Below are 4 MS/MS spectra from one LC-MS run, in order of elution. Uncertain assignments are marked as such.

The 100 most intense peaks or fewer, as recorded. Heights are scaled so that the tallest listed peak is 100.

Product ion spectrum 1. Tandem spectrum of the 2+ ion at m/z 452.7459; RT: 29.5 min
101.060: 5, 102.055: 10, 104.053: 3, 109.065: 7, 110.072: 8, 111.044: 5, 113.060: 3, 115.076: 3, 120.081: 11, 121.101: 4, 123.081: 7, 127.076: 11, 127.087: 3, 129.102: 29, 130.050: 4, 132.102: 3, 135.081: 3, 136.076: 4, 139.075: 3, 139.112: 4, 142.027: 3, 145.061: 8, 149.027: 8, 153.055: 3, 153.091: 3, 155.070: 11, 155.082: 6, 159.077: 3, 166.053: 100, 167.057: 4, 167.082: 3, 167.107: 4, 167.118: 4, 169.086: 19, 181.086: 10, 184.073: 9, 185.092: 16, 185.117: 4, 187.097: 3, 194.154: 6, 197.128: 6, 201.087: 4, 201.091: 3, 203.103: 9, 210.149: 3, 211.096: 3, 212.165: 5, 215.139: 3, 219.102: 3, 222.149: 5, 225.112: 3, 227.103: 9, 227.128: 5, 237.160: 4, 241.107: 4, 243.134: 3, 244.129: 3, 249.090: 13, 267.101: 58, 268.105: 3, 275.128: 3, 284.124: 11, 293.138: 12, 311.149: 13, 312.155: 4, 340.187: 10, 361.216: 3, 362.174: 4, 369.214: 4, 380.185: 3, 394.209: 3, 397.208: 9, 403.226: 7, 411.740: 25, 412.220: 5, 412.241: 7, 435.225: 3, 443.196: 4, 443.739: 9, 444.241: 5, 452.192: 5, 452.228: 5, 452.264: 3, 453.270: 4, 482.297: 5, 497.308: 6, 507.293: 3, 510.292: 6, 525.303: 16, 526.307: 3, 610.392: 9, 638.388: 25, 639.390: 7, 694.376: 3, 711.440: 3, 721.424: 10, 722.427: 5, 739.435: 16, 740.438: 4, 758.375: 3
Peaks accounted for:
166.053: y1 +M(+15.99)
267.101: y2 +T
380.185: y3 +L
412.220: b4
525.303: b5 +L
638.388: b6 +L
739.435: b7 +T
203.103: y2-CH4SO
249.090: y2-H2O
362.174: y3-H2O
758.375: y7-H2O
394.209: b4-H2O
507.293: b5-H2O
721.424: b7-H2O
361.216: b7-H2O²⁺
497.308: a5
610.392: a6
711.440: a7
443.739: precursor-H2O²⁺
284.124: int(GPE)
340.187: int(PEL)
397.208: int(GPEL)
453.270: int(PELL)
102.055: immonium E
104.053: immonium M
167.057: y1 iso1
268.105: y2 iso1
444.241: precursor-H2O²⁺ iso1
526.307: b5 iso1
639.390: b6 iso1
722.427: b7-H2O iso1
740.438: b7 iso1
Best match: KGPELLTM(+15.99)
Confidence: 0.90

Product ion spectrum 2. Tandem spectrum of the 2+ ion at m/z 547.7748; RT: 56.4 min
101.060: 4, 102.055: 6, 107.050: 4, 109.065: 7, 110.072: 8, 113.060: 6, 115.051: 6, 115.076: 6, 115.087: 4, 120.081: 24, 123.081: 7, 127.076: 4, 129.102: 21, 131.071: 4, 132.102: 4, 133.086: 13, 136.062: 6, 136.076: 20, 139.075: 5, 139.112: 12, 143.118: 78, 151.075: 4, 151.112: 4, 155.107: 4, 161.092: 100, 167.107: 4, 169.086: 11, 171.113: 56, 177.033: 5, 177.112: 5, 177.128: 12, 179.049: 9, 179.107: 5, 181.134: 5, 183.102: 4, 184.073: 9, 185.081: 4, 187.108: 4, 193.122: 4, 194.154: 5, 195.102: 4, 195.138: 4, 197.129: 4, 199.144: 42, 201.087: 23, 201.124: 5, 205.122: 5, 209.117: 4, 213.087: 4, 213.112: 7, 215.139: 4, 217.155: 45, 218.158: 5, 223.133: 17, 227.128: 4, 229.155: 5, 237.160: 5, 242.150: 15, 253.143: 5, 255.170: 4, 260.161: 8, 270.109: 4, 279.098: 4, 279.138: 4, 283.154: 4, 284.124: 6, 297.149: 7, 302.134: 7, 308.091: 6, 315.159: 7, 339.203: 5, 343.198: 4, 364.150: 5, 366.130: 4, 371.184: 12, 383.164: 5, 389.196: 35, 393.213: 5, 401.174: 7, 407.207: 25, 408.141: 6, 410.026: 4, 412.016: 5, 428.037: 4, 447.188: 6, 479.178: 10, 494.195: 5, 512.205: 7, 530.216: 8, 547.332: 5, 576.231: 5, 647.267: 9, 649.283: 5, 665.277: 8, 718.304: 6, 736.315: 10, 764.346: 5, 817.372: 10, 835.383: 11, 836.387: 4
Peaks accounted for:
161.092: y2 +AA
260.161: y3 +V
171.113: b2 +GI
242.150: b3 +A
649.283: b6 +EYD
736.315: b7 +S
835.383: b8 +V
718.304: b7-H2O
817.372: b8-H2O
143.118: a2
284.124: int(DSV-H2O)
302.134: int(DSV)
364.150: int(AEY)
366.130: int(YDS)
408.141: int(EYD)
479.178: int(AEYD)
102.055: immonium E
136.076: immonium Y
836.387: b8 iso1
Best match: GIAEYDSVVAA
Confidence: 0.95

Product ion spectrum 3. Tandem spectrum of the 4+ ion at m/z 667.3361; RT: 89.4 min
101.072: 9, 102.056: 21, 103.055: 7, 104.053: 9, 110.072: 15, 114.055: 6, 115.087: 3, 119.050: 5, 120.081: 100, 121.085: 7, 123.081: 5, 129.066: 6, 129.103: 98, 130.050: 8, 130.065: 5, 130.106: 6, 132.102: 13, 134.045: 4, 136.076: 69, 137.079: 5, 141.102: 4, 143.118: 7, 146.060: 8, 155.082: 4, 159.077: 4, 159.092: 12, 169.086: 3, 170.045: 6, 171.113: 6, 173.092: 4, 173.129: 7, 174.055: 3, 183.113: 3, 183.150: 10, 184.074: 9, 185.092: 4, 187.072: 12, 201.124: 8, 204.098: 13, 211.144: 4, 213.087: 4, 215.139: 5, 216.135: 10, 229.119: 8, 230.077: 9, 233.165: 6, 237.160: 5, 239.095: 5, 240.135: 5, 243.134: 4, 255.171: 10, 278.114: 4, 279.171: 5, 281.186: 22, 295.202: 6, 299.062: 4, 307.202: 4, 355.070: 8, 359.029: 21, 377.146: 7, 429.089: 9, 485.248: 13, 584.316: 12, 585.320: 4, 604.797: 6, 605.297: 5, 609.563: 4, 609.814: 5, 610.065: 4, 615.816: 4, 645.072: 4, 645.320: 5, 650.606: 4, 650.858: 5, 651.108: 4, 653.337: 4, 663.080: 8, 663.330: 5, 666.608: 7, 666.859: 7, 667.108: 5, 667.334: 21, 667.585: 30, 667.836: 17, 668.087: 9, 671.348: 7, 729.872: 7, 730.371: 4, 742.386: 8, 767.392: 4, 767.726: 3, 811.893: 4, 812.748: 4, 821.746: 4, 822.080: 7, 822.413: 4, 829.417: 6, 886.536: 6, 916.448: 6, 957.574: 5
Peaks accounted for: none made
Best match: unidentified

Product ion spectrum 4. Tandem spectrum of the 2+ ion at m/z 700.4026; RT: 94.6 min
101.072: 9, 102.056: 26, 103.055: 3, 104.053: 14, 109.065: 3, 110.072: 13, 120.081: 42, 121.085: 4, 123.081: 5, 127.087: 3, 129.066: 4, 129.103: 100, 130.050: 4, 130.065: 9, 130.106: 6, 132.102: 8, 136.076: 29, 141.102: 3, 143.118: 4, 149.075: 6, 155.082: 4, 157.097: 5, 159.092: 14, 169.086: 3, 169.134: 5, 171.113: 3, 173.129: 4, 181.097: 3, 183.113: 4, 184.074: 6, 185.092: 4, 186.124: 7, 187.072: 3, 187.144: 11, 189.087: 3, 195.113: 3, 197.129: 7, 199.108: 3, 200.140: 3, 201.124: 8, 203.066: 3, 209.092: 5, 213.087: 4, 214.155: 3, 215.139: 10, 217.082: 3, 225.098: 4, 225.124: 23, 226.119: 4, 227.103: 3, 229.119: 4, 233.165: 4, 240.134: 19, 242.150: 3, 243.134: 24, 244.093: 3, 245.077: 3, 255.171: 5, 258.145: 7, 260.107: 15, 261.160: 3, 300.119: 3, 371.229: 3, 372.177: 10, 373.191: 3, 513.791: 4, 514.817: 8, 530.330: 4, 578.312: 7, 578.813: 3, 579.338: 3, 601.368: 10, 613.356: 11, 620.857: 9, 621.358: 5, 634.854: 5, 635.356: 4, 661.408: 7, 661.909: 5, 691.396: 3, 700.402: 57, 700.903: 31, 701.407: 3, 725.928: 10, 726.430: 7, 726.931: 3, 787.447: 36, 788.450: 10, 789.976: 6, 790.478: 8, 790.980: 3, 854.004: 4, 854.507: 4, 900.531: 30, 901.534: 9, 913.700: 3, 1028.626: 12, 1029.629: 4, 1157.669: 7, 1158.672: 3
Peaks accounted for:
132.102: y1 +L
530.330: y4 +REI
601.368: y5 +A
787.447: y6 +W
900.531: y7 +I
1028.626: y8 +K
514.817: y8²⁺
1157.669: y9 +E
579.338: y9²⁺
130.050: b1 +(+42.01)-S
243.134: b2 +I
372.177: b3 +E
613.356: b5 +KI
513.791: b8²⁺ +WAR
578.312: b9²⁺ +E
634.854: b10²⁺ +I
225.124: b2-H2O
102.056: a1
215.139: a2
691.396: precursor-H2O²⁺
700.402: precursor²⁺
371.229: int(IEK)
159.092: immonium W
578.813: b9²⁺ iso1
635.356: b10²⁺ iso1
700.903: precursor²⁺ iso1
701.407: precursor²⁺ iso2
788.450: y6 iso1
901.534: y7 iso1
1029.629: y8 iso1
1158.672: y9 iso1
Best match: (+42.01)-SIEKIWAREIL
Confidence: 0.99

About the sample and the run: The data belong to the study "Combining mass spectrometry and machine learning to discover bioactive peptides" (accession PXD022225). Source species: Mus musculus. Peptidome map of seven metabolically active mouse tissues (liver, muscle, ileum, brain, pancreas, epididymal and subcutaneous fat) from four diabetes-research mouse groups: leptin receptor-deficient db/db versus db/+ on C57BL/KS, and C57BL/6J on low-fat versus high-fat diet, with 12 animals per group. The data were used to train a machine learning model that ranks candidate bioactive peptides, some of which were then tested for function. Conditions of this sample: material: brain; strain: C57BL/KS; genotype: Lepr db/+; health: lean control; time: age 15 weeks. The peptides were analyzed without enzymatic digestion. Fragmentation by HCD.